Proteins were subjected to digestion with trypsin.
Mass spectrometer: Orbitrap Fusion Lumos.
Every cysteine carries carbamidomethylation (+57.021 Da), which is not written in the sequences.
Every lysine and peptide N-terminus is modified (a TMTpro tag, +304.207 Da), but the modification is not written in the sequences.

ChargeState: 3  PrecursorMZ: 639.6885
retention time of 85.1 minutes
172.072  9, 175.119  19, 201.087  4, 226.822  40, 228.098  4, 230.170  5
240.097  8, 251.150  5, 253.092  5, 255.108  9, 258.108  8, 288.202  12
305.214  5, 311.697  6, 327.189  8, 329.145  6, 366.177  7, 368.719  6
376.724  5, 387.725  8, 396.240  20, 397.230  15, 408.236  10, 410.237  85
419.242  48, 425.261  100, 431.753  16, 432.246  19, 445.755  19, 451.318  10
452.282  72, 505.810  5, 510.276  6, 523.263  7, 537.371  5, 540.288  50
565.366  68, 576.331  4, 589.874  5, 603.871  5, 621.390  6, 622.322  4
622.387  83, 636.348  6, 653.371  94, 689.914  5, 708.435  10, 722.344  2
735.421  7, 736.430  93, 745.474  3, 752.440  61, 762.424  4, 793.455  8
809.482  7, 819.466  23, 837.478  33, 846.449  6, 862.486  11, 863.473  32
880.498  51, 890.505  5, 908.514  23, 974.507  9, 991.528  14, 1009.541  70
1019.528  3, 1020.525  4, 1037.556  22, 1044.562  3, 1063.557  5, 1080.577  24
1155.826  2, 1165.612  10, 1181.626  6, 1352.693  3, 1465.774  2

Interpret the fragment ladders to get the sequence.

The precursor has m/z 639.6885 and charge 3+, which gives a neutral mass of 1916.044 Da.

y series | from C-terminus | start H2O + H+ (19.018):
y1 175.119: +156.101 = R
y2 288.202: +113.083 = L/I
y3 425.261: +137.059 = H
y4 540.288: +115.027 = D
y5 653.371: +113.083 = L/I
y6 752.440: +99.069 = V
y7 880.498: +128.058 = Q
y8 1009.541: +129.043 = E
y9 1080.577: +71.036 = A
y10 1181.626: +101.049 = T
y12 1352.693: +171.067 = a gap that may be G + N (this step gives no order)
y13 1465.774: +113.081 = L/I
Last y ion to MH+: 451.28 = F with the terminal +304.21

b series, read from the N-terminus, beginning at a proton (1.007):
b1 452.282: +451.275 = F with the terminal +304.21
b2 565.366: +113.084 = L/I
b3 622.387: +57.021 = G
b4 736.430: +114.043 = N
b5 837.478: +101.048 = T
b6 908.514: +71.036 = A
b7 1037.556: +129.042 = E
b8 1165.612: +128.056 = Q

Sequence matched: FLGNTAEQVIDHLR (theoretical mass 1916.044 Da). The mass differences alone cannot distinguish L from I.

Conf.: near certain, 99%
Annotated peaks:
mz,ion
175.119,y1
288.202,y2
425.261,y3
540.288,y4
653.371,y5
327.189,y5 2+
752.440,y6
376.724,y6 2+
880.498,y7
1009.541,y8
1080.577,y9
1181.626,y10
1352.693,y12
1465.774,y13
452.282,b1
565.366,b2
622.387,b3
736.430,b4
837.478,b5
908.514,b6
1037.556,b7
1165.612,b8
408.236,y3-NH3
523.263,y4-NH3
636.348,y5-NH3
862.486,y7-H2O
863.473,y7-NH3
991.528,y8-H2O
1063.557,y9-NH3
819.466,b5-H2O
890.505,b6-H2O
1020.525,b7-NH3
537.371,a2
708.435,a4
809.482,a5
172.072,int(GN)
201.087,int(AE)
240.097,int(EQ-H2O)
251.150,int(HL)
253.092,int(DH)
258.108,int(EQ)
329.145,int(AEQ)
366.177,int(IDH)
305.214,tag ion